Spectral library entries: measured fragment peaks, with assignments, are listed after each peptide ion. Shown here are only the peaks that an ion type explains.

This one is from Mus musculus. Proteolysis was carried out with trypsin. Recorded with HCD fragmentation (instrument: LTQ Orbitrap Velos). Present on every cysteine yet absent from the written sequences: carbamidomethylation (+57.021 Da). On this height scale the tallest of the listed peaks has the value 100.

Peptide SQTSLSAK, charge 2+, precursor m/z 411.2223
60.045 | 79 a1
74.061 | 13 imm(T)
84.045 | 47 imm(Q-NH3)
84.082 | 67 imm(K-NH3)
86.097 | 87 imm(L/I)
129.103 | 100 y1-H2O
130.086 | 40 y1-NH3
147.113 | 88 y1
199.072 | 23 b2-NH3
201.122 | 28 y2-NH3
216.098 | 46 b2
218.152 | 29 y2
305.184 | 62 y3
418.270 | 20 y4
505.299 | 20 y5
ID confidence: confident